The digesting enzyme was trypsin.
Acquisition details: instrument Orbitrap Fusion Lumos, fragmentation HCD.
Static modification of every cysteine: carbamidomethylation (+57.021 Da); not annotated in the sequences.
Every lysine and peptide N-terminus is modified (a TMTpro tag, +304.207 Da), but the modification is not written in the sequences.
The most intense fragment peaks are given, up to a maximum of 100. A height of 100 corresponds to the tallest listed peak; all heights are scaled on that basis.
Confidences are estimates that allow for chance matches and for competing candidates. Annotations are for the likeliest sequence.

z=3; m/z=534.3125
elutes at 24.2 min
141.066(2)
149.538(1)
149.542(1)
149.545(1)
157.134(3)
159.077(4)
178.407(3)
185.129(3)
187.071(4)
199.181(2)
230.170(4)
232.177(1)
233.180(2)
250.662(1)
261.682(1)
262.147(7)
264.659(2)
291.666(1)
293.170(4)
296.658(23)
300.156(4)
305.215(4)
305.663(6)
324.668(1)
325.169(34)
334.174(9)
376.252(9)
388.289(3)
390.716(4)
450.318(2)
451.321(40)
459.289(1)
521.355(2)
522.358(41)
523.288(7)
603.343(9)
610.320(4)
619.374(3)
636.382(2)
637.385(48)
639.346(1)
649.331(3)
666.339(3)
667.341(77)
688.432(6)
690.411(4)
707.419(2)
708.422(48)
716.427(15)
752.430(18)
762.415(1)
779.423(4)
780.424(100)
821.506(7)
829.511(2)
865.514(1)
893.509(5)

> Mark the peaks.
int. IA-CO = 157.134; int. AD-CO = 159.077; int. IA = 185.129; int. AD = 187.071; y2++ = 261.682; int. IAD = 300.156; cleaved tag = 305.215; b1 = 376.252; y1 = 451.321; y6-NH3++ = 459.289; y2 = 522.358; b2 = 523.288; b4-CH4SO = 603.343; b3 = 610.320; y3-H2O = 619.374; y3 = 637.385; a4 = 639.346; b4-H2O = 649.331; b4 = 667.341; y4-H2O = 690.411; y4 = 708.422; b5-CH4SO = 716.427; a5 = 752.430; b5-H2O = 762.415; b5 = 780.424; y5 = 821.506; b6-CH4SO = 829.511; a6 = 865.514; b6 = 893.509

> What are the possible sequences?
AM[Oxidation]SGLIADAK
Posterior probability: 0.99

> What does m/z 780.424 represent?
The peak at m/z 780.424 is assigned to b5, which represents the first 5 residues (AMSGL), charge 1+.